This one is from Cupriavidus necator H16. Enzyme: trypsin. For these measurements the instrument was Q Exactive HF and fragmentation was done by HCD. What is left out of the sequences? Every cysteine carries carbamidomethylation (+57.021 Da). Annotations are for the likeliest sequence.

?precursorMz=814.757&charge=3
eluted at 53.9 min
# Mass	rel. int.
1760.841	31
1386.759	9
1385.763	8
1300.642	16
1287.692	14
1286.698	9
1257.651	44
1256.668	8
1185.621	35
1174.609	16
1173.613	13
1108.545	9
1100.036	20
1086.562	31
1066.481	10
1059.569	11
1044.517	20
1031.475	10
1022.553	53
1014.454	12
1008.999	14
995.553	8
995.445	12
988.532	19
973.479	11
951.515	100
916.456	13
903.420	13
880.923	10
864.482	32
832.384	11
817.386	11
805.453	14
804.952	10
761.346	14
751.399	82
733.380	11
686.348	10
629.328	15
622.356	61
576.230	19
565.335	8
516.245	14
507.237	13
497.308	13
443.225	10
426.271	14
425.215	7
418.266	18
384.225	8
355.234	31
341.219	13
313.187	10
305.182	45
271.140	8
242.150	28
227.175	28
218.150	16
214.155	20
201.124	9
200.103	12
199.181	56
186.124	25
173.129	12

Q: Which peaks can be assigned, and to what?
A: 186.124 internal GK, 199.181 a2+, 200.103 internal QA, 201.124 y2-NH3+, 218.150 y2+, 227.175 b2+, 271.140 internal QAA, 305.182 y3+, 313.187 internal LQA, 355.234 b3+, 384.225 internal LQAA, 418.266 y4+, 426.271 b4+, 497.308 b5+, 565.335 y5+, 576.230 internal PSEFD, 622.356 y6+, 629.328 b12++, 751.399 y7+, 864.482 y8+, 880.923 y16++, 951.515 y9+, 973.479 y18++, 995.553 b10+, 1008.999 y19++, 1022.553 y10+, 1044.517 y20++, 1100.036 y21-NH3++, 1108.545 y21++, 1185.621 y11+, 1257.651 b12+, 1300.642 y12+, 1760.841 y16+

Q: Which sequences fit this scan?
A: LLQAAGKPSEFDYASIEGFISAK - 0.99
Looks chimeric with: QIVLNAGEEASVVVAK/2 at m/z 813.96, with 242.150 b2+, 341.219 b3+, 988.532 y10+, 1059.569 y11+, 1173.613 y12+, 1286.698 y13+, 1385.763 y14+